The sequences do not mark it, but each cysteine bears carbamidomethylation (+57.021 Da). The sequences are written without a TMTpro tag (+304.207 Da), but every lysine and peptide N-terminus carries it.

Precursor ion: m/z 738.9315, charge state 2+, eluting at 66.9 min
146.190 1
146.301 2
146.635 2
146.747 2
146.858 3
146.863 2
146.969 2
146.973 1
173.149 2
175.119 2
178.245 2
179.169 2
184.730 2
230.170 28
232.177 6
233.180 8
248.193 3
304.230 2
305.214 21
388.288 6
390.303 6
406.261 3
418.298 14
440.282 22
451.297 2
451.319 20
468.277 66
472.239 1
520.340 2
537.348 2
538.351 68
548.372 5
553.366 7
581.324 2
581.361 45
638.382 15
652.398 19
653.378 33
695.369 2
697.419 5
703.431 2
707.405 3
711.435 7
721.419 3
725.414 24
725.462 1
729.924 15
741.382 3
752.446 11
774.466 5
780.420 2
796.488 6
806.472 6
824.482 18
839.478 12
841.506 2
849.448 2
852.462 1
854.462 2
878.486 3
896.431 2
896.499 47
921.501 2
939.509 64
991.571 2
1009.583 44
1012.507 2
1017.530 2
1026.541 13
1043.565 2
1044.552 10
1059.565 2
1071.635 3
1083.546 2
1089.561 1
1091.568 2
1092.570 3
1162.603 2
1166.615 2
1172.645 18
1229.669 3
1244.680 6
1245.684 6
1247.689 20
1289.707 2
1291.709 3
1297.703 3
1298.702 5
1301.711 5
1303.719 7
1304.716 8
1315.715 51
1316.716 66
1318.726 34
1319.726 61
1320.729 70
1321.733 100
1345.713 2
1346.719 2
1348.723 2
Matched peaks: 305.214 [intact tag]; 440.282 [a1]; 451.319 [y1]; 468.277 [b1]; 520.340 [y2-H2O]; 538.351 [y2]; 553.366 [a2]; 581.361 [b2]; 638.382 [b3]; 653.378 [y3]; 697.419 [a4]; 707.405 [b4-H2O]; 725.414 [b4]; 729.924 [p-H2O²⁺]; 752.446 [y4]; 796.488 [a5]; 806.472 [b5-H2O]; 824.482 [b5]; 839.478 [y5]; 878.486 [y6-H2O]; 896.499 [y6]; 921.501 [b6-H2O]; 939.509 [b6]; 991.571 [y7-H2O]; 1009.583 [y7]; 1026.541 [b7]
Best candidate: YLGSVDSK
Confidence in the match: 99%
Chemical formula: C54[13C]14H111N11[15N]4O20
Monoisotopic mass: 1475.8481 Da
Matched intensity: 46%
Bonds covered: 7 of 7
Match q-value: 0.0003
Source protein: Phosphofurin acidic cluster sorting protein 1 (PACS1, Q6VY07)
Residues: 672-679
Taxon: Homo sapiens

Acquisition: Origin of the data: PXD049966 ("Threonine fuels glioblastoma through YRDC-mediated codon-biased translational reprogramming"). The sample material stems from Homo sapiens. Protease used: trypsin. MS/MS on Orbitrap Fusion Lumos, fragmentation by HCD.